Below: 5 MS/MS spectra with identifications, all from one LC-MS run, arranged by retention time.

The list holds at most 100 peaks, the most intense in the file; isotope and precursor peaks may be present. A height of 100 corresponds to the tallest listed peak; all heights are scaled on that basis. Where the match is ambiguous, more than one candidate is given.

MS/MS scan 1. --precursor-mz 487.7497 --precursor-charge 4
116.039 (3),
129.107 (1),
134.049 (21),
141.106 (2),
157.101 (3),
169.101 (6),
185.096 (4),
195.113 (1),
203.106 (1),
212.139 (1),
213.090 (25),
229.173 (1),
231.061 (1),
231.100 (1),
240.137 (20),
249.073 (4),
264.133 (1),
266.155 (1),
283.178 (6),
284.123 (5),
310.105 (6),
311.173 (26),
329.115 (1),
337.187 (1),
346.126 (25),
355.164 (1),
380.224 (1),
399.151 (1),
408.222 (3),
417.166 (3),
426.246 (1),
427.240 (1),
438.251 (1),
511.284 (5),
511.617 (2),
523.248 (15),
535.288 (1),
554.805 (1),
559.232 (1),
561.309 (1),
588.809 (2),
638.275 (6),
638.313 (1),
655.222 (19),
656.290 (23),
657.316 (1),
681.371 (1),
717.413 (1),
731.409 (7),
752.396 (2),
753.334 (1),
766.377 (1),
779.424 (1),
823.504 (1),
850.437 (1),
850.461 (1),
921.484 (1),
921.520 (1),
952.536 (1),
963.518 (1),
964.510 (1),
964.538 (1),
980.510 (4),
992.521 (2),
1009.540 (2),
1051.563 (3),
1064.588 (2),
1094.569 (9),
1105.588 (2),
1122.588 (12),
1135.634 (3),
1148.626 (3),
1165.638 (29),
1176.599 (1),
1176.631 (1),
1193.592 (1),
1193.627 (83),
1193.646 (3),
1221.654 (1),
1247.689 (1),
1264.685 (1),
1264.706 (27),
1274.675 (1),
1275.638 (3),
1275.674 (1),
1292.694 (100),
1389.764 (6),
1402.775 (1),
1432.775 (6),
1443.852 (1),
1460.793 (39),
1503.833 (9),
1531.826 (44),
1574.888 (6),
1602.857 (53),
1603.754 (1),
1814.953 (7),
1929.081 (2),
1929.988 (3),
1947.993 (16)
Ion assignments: y1 +D (134.049), y2 +D (249.073), y3 +P (346.126), y4 +A (417.166), y6 +AA (559.232), y7 +P (656.290), b2 +SP (185.096), b4 +PR (438.251), b7(2+) +KRE (426.246), b8 +E (980.510), b9 +A (1051.563), b10 +A (1122.588), b11 +A (1193.646), b12 +V (1292.694), b13 +P (1389.764), b14 +A (1460.793), b15 +A (1531.826), b15(3+) (511.284), b16 +A (1602.857), b17(2+) +P (850.461), b18 +D (1814.953), y1-18 (116.039), y2-18 (231.061), y4-18 (399.151), y7-18 (638.275), b3-18 (264.133), b8-17 (963.518), b10-17 (1105.588), b11-17 (1176.599), b11-17(2+) (588.809), b12-18 (1274.675), a2 (157.101), a8 (952.536), a11 (1165.638), a12 (1264.706), a15 (1503.833), a16 (1574.888), prec (1947.993), PA-28 internal (141.106), PA internal (169.101), PP internal (195.113), PD internal (213.090), PAA internal (240.137), APD internal (284.123), PAAA internal (311.173), AAPD internal (355.164), PAAAP internal (408.222), PAAAPD internal (523.248), b15(3+) 13C (511.617), b8-17 13C (964.510), b12-18 13C (1275.674)
Likeliest peptide: SPPRKREEAAAVPAAAPDD [99%]
Mass error: -5.8 ppm
Backbone bonds with an ion: 14 of 18
Precursor neutral mass: 1946.970 Da

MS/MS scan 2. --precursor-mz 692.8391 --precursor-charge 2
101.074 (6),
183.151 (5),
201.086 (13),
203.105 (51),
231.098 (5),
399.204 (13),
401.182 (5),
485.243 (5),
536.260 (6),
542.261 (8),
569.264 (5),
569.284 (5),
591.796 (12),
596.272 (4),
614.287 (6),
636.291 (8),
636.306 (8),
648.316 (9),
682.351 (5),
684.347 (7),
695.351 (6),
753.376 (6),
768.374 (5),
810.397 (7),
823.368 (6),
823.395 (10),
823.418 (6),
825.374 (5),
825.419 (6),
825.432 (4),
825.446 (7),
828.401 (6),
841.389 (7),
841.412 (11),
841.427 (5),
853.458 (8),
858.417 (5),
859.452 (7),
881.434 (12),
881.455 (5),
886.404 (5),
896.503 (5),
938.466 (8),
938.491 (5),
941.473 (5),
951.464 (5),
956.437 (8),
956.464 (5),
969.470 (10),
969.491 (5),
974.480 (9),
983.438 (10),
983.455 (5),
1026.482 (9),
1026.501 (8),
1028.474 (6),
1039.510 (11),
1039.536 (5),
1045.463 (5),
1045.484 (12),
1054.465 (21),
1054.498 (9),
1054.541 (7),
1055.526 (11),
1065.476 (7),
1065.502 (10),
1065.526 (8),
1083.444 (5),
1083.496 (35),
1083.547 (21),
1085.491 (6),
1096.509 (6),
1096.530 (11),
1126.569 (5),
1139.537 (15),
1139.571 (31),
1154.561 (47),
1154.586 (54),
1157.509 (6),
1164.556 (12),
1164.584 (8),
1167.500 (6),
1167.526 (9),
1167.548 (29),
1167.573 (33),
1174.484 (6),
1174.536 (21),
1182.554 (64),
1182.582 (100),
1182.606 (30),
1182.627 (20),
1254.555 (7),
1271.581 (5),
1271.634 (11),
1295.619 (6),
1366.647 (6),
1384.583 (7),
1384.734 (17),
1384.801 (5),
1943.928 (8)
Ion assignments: y10 (859.452), y11 +D (974.480), y12 +A (1045.484), y13 +E (1174.536), y14 +P (1271.581), y14(2+) (636.306), b6 (682.351), b7 +A (753.376), b8 +G (810.397), b9 +A (881.455), b10 +G (938.466), b11 +T (1039.510), b12 +G (1096.530), b13 +A (1167.573), b14 +Q (1295.619), b14(2+) (648.316), y2-17 (201.086), y8-18 (614.287), y10-18 (841.427), y11-18 (956.464), y12-17 (1028.474), y13-17 (1157.509), y14-17 (1254.555), a2 (183.151), a9 (853.458), a13 (1139.571), prec-17(2+) (684.347)
Likeliest peptide: LPEADRAGAGTGAQA [99%]
Mass error: -7.7 ppm
Backbone bonds with an ion: 14 of 14
Precursor neutral mass: 1383.664 Da

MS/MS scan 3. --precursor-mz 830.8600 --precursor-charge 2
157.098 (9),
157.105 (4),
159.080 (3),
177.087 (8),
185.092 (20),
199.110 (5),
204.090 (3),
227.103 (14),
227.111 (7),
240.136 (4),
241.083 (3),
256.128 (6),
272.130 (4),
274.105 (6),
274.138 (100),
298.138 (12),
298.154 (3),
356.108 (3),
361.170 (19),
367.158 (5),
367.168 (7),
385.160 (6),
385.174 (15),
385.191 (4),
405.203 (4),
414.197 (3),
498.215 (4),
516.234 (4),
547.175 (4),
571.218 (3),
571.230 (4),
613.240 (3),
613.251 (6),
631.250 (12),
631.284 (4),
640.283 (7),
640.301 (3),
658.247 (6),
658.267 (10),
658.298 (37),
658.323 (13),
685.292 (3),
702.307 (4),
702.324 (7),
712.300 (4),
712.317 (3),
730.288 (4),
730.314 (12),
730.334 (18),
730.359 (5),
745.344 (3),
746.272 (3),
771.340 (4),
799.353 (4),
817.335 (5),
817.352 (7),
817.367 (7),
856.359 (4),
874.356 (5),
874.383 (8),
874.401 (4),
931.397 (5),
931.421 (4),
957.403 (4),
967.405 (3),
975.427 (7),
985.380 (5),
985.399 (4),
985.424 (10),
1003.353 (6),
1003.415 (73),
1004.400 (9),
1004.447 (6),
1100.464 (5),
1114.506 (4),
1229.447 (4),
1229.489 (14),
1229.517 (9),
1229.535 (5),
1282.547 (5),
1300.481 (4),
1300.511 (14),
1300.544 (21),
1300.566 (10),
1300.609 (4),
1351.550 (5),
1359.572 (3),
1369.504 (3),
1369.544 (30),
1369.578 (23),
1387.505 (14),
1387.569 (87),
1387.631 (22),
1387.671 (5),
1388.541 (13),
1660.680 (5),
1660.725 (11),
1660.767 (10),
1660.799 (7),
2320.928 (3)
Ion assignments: y2 +SA (177.087), y3 +P (274.138), y4 +S (361.170), y7 +PEA (658.298), y10 +SGE (931.397), b4 (516.234), b5 +D (631.250), b6 +V (730.334), b7 +S (817.352), b8 +G (874.383), b9 +E (1003.415), b10 +P (1100.464), b11 +E (1229.517), b12 +A (1300.544), b13 +S (1387.569), y3-18 (256.128), y5-18 (414.197), y7-18 (640.301), b2-18 (240.136), b4-18 (498.215), b5-18 (613.251), b6-18 (712.317), b7-18 (799.353), b8-18 (856.359), b9-18 (985.399), b12-18 (1282.547), b13-18 (1369.578), b13-18(2+) (685.292), a6 (702.324), a9 (975.427), a13 (1359.572), prec (1660.725), SP-28 internal (157.098), SP internal (185.092), EP-28 internal (199.110), EP internal (227.103), SGE internal (274.105), PEA internal (298.138), PEAS internal (385.174)
Likeliest peptide: KEEEDVSGEPEASPSA [99%]
Mass error: -3.4 ppm
Backbone bonds with an ion: 11 of 15
Precursor neutral mass: 1659.705 Da

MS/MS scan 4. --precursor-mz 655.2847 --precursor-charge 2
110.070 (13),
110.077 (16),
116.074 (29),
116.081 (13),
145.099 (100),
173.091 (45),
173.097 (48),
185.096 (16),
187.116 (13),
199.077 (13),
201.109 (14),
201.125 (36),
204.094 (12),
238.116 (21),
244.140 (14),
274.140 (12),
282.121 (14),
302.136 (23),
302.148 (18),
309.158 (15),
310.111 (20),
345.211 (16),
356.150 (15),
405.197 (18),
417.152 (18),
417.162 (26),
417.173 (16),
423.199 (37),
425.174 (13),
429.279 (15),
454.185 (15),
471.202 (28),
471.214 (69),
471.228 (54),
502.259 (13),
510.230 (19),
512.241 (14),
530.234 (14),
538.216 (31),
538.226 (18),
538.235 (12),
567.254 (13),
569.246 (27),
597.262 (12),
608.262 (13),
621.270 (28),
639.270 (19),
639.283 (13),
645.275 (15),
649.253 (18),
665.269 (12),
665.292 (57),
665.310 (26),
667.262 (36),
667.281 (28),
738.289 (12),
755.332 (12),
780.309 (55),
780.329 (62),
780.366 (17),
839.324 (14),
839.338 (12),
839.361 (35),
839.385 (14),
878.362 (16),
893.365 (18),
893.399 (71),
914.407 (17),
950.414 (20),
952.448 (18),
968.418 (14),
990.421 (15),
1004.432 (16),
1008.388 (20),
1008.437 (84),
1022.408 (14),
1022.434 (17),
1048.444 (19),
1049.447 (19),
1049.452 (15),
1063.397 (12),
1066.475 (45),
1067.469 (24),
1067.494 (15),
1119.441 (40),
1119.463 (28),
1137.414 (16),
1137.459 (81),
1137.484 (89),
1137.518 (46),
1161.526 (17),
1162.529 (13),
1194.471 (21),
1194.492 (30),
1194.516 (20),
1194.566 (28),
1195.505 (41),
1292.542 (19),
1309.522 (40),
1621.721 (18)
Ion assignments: y1 +P (116.074), y5 (471.214), y6 +H (608.262), y7 +G (665.292), y8 +D (780.329), y9 +L (893.399), y10 +D (1008.437), b2 +TA (173.091), b3 +E (302.136), b4 +D (417.162), b5 +L (530.234), b6 +D (645.275), b8 +GH (839.361), b11 +PNS (1137.484), b11(2+) (569.246), b12 +G (1194.492), y4-18 (356.150), y5-17 (454.185), y10-18 (990.421), b5-18 (512.241), b11-18 (1119.463), a2 (145.099), a3 (274.140), DGH internal (310.111), LDGH internal (423.199), immonium H (110.070), b12 13C (1195.505)
Likeliest peptide: TAEDLDGHPNSGP [99%]
Mass error: -2.6 ppm
Backbone bonds with an ion: 9 of 12
Precursor neutral mass: 1308.555 Da

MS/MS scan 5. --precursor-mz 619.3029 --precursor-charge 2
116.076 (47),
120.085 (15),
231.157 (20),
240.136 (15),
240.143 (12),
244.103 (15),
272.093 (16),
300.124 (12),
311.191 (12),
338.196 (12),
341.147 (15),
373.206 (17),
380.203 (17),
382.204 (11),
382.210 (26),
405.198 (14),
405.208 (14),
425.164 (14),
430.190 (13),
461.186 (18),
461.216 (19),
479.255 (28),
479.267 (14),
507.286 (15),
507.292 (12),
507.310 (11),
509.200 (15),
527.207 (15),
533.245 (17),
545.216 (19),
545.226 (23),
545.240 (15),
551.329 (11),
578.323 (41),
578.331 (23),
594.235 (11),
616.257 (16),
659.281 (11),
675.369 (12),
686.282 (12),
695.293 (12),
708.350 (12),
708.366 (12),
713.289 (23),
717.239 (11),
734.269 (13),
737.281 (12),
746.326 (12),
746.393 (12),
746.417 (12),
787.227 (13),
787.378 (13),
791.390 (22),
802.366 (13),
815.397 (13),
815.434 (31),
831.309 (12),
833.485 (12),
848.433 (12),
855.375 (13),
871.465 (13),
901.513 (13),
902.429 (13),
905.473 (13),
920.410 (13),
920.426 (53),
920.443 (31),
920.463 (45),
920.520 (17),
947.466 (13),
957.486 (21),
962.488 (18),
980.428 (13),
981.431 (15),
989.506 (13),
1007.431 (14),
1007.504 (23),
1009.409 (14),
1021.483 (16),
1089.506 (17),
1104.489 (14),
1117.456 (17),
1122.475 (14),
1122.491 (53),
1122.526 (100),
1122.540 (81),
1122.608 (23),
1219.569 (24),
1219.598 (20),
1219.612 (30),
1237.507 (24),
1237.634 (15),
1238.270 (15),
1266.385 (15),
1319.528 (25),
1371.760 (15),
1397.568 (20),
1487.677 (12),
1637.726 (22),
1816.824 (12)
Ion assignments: y9 (802.366), b6 (507.292), b7 +A (578.331), b8 +P (675.369), b9 +A (746.417), b11 +SS (920.463), b12 +S (1007.504), b13 +D (1122.540), y3-18 (300.124), y6-18 (545.216), y8-18 (713.289), y10-18 (855.375), b10-18 (815.434), b12-18 (989.506), b13-18 (1104.489)
Likeliest peptide: APVPAAAPASSSDP [99%]
Mass error: -6.0 ppm
Backbone bonds with an ion: 8 of 13
Precursor neutral mass: 1236.591 Da

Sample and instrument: The sample was obtained from Homo sapiens. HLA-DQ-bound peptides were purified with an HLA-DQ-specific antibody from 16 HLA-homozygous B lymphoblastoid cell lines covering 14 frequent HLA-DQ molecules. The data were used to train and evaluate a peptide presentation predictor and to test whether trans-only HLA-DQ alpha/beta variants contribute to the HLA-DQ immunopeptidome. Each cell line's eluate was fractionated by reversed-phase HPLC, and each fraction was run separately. Sample details: run type: fraction series; strain: IHW09090; material: HLA-homozygous B lymphoblastoid cells; medium: RPMI with 15% fetal bovine serum and sodium pyruvate; extract: HLA-DQ-bound peptides (SPVL3 antibody affinity eluate); fraction: RP-HPLC fraction 15. Enzyme field: none; sample not digested. Instrument used: TripleTOF 5600.